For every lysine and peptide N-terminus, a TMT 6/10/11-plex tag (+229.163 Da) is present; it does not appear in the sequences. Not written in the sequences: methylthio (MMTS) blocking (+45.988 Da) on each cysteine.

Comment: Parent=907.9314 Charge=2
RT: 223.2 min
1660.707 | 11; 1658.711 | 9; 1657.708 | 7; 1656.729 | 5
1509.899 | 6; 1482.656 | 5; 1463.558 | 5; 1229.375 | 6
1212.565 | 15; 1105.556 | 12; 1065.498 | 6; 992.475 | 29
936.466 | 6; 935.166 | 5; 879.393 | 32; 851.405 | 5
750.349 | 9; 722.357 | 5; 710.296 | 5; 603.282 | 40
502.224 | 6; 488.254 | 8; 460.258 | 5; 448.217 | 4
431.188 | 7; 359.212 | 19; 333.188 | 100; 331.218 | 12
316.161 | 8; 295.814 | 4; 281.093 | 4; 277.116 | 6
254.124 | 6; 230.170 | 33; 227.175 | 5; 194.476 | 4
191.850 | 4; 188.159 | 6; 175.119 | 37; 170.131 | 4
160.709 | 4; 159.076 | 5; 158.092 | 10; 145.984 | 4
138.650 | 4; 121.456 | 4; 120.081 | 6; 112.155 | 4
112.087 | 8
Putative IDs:
* EEDFELLCLDGTR: confident, 99%
Calculated monoisotopic mass: 1813.8429 Da
Precursor mass error: +2.9 ppm
Backbone bonds with an ion: 10 of 12
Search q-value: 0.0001
Residues the ladder does not order: C8-L9, G11-T12
Peak annotations: {"imm(R-17)": 112.087, "imm(F)": 120.081, "y1-17": 158.092, "internal GT": 159.076, "y1": 175.119, "internal LL": 227.175, "whole tag": 230.170, "internal FE": 277.116, "y3-17": 316.161, "a1": 331.218, "y3": 333.188, "b1": 359.212, "y4-17": 431.188, "y4": 448.217, "a2": 460.258, "b2": 488.254, "b3": 603.282, "y6": 710.296, "a4": 722.357, "b4": 750.349, "b5": 879.393, "y8": 936.466, "b6": 992.475, "y9": 1065.498, "b7": 1105.556, "y10": 1212.565, "b10": 1482.656}

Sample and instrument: Sample from Oryctolagus cuniculus. Conditions of this sample: strain: New Zealand White; material: left ventricular myocardium; tmt channels: daunorubicin-treated and saline control, 3 animals each. The proteins were cleaved with trypsin. The instrument was Q Exactive, and the fragmentation method was HCD.